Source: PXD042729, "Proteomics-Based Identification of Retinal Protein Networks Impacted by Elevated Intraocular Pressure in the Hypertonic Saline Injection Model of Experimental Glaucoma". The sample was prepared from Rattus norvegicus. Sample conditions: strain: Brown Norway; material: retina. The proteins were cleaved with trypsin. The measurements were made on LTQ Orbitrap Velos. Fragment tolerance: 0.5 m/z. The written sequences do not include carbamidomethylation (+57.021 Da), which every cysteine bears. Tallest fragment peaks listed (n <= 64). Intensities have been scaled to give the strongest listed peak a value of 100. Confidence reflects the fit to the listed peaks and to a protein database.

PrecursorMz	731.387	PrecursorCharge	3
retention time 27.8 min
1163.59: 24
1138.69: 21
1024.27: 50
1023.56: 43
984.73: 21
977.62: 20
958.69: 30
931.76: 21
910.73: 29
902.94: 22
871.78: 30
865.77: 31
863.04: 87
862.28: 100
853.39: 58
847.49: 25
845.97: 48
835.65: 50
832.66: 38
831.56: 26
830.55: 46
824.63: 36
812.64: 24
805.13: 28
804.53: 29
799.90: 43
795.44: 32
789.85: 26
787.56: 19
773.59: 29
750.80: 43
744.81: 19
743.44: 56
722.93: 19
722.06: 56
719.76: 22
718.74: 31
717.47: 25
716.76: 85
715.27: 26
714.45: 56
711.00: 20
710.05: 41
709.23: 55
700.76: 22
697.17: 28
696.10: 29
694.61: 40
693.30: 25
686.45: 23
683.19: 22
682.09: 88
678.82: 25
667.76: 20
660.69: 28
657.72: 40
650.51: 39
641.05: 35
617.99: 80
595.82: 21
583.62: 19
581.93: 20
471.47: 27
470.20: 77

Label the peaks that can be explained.
470.20 = y4; 686.45 = y6 +TD; 743.44 = y7 +G; 830.55 = y8 +S; 958.69 = y9 +Q; 832.66 = y15++; 1163.59 = b10; 617.99 = b11++ +A; 682.09 = b12++ +Q; 804.53 = b15++ +SGT; 862.28 = b16++ +D; 910.73 = b17++ +P; 1023.56 = b19++ +LL; 831.56 = y8 13C

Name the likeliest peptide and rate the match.
- TGKEIKDYVEAQSGTDPLLK (confidence 0.99)

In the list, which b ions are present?
b10, b11, b12, b15, b16, b17 and b19.

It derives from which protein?
Guanine nucleotide-binding protein subunit gamma (Gngt2, A6HIB3), residues 37 to 56.

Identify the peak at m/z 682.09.
m/z: 682.09 | Ion: b12++ | Description: the first 12 residues (TGKEIKDYVEAQ), charge 2+